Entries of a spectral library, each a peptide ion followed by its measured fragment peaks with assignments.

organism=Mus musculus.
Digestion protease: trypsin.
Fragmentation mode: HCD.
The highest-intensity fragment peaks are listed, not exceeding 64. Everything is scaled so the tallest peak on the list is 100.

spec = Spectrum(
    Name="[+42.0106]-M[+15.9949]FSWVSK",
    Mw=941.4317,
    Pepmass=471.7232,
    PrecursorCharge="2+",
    ms2=[(70.066,18.2),(72.081,12.3,"imm V"),(81.070,24.2),(84.081,30.9,"imm K-NH3"),(86.097,48.8),(95.086,5.6),(98.060,36.0),(102.092,7.7),(112.112,9.9),(114.565,8.3),(119.086,4.4),(120.081,24.9,"imm F"),(123.117,82.3),(128.107,12.5),(129.102,17.6,"y1-H2O"),(130.065,8.6),(130.086,8.6,"y1-NH3"),(136.075,6.8),(143.094,45.3),(145.049,17.3),(147.113,18.1,"y1"),(148.043,5.8),(159.092,17.5,"imm W"),(162.058,9.5,"a1"),(162.076,6.5),(166.158,7.9),(175.119,15.6),(183.149,41.7),(184.133,24.9),(185.164,6.0),(190.053,67.8,"b1"),(199.180,5.6),(202.107,100.0),(211.144,32.2),(227.139,7.2),(227.175,7.5),(228.126,5.1),(233.165,8.2),(234.145,27.0,"y2"),(243.146,5.6),(245.150,14.1),(274.118,5.4),(284.186,18.8),(284.517,5.4),(284.684,26.9),(302.819,6.3),(324.222,6.8),(325.721,9.3),(333.212,11.0,"y3"),(367.259,4.4),(373.183,4.6),(384.735,9.8),(403.175,13.7,"internal FSW-H2O"),(421.186,9.5,"internal FSW"),(425.775,5.6),(439.724,8.7,"p-CH4SO²⁺"),(462.194,7.7),(462.688,6.5),(485.287,14.6),(519.291,5.1,"y4"),(606.326,5.0,"y5"),(617.324,4.3),(731.404,8.7),(753.390,11.8,"y6")]
)
Assignment confidence: firm, 99%

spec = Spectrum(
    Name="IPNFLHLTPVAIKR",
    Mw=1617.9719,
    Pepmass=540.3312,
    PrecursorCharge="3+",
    ms2=[(120.081,11.3,"imm F"),(123.117,43.0),(129.102,10.6),(130.086,4.8),(136.076,8.4),(143.094,20.4),(145.050,9.1),(147.113,8.6),(166.159,9.5),(169.097,4.1),(169.133,4.1),(175.119,10.6,"y1"),(183.149,4.4,"a2"),(184.133,15.9),(201.123,4.1),(202.107,100.0),(212.103,5.5),(216.123,7.1),(227.139,5.7),(228.122,5.3),(244.167,5.1),(245.149,11.9),(251.150,4.3),(284.186,31.9),(284.683,47.9),(324.216,7.6),(325.722,16.8),(341.245,5.5),(342.232,9.7,"y6²⁺"),(359.171,6.3),(361.702,4.1,"b6²⁺"),(367.259,10.7),(378.910,4.9),(384.735,17.8),(402.212,5.7),(406.260,8.7),(406.603,4.1),(412.225,4.7),(425.774,8.3),(426.274,18.9),(432.229,4.1),(432.730,17.2),(467.312,4.8),(473.306,9.8),(485.286,39.6),(487.339,9.5,"y4"),(502.636,4.4,"y13³⁺"),(502.969,4.7,"y13³⁺ isotope"),(526.326,13.9),(528.327,7.5),(567.364,14.2),(609.311,6.2),(667.913,5.8),(683.456,22.9,"y6"),(685.385,9.3),(704.925,4.0,"y12²⁺"),(722.397,7.0,"b6"),(753.451,11.8,"y13²⁺"),(768.468,12.1),(784.504,9.6,"y7"),(864.453,7.1),(897.591,5.0,"y8"),(968.572,5.2),(1034.652,4.6,"y9")]
)
Assignment confidence: firm, 99%

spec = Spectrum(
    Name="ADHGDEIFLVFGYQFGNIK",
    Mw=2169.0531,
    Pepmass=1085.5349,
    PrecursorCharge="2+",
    ms2=[(156.076,7.6),(195.088,7.7,"internal HG"),(260.196,11.7,"y2"),(306.119,20.4,"b3-H2O"),(310.113,9.7,"internal DHG"),(316.169,5.4),(319.139,6.6,"internal FGN"),(324.129,42.5,"b3"),(374.240,12.8,"y3"),(381.151,17.8,"b4"),(431.260,32.9,"y4"),(439.156,9.9,"internal HGDE"),(478.166,7.0,"b5-H2O"),(496.171,37.3),(552.240,10.5),(561.303,6.8,"y5-NH3"),(578.330,42.4,"y5"),(597.222,16.7,"a6"),(607.208,16.5,"b6-H2O"),(625.220,95.9,"b6"),(667.268,7.2),(689.363,10.5,"y6-NH3"),(699.296,7.8),(706.388,24.5,"y6"),(710.307,29.6,"a7"),(720.292,16.3,"b7-H2O"),(738.303,94.2,"b7"),(780.368,6.1),(812.392,7.5),(814.343,8.0),(857.375,13.9,"a8"),(867.355,8.9,"b8-H2O"),(869.451,15.3,"y7"),(885.372,70.6,"b8"),(909.429,5.7),(910.417,6.5),(911.456,9.9),(915.482,5.3),(926.472,60.9,"y8"),(928.451,9.0),(970.459,10.7,"a9"),(980.451,7.8,"b9-H2O"),(992.502,21.5,"y17²⁺"),(998.456,71.4,"b9"),(1026.495,9.0),(1056.516,8.8,"y9-NH3"),(1069.527,6.4,"a10"),(1073.539,100.0,"y9"),(1076.527,14.0,"p-H2O²⁺"),(1079.519,9.1,"b10-H2O"),(1097.525,68.1,"b10"),(1172.608,61.6,"y10"),(1244.594,21.1,"b11"),(1285.695,44.3,"y11"),(1301.616,11.2,"b12"),(1352.743,5.4),(1432.760,66.8,"y12"),(1464.684,7.7,"b13"),(1545.845,20.0,"y13"),(1547.821,5.7),(1592.731,8.0,"b14"),(1674.881,9.5,"y14"),(1789.926,7.6,"y15"),(1846.941,20.2,"y16")]
)
Assignment confidence: firm, 99%